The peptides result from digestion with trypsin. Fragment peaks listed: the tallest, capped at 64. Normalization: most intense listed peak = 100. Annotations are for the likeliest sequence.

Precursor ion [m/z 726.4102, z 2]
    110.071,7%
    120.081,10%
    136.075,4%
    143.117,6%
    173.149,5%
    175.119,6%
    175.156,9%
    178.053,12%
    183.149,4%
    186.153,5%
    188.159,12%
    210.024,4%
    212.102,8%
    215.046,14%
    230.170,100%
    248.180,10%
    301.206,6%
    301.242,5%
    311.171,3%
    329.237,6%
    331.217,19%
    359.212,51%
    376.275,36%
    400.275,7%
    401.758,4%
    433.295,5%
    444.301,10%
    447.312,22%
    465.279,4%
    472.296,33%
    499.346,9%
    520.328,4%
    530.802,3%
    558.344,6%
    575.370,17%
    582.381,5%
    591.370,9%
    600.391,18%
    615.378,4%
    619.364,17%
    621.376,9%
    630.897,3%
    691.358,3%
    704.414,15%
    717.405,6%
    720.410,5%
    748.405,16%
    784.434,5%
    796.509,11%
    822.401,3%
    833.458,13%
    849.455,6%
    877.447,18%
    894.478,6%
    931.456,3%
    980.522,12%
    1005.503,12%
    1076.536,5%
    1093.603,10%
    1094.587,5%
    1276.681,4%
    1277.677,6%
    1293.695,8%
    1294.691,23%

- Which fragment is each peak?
  376.28 is y(1) | 447.31 is y(2) | 575.37 is y(3) | 704.41 is y(4) | 833.46 is y(5) | 980.52 is y(6) | 1093.60 is y(7) | 359.21 is b(1) | 472.30 is b(2) | 619.36 is b(3) | 748.41 is b(4) | 877.45 is b(5) | 1005.50 is b(6) | 1076.54 is b(7) | 558.34 is y(3)-NH3 | 331.22 is a(1) | 444.30 is a(2) | 591.37 is a(3) | 720.41 is a(4) | 849.46 is a(5) | 717.41 is p-H2O++ | 120.08 is immonium F | 230.17 is whole tag

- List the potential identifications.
  [+229.1629]-ELFEEQAK[+229.1629]
Match probability: 99%

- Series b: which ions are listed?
  b1, b2, b3, b4, b5, b6 and b7.

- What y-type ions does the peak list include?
  y1, y2, y3, y4, y5, y6 and y7.

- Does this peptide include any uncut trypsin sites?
  No, none.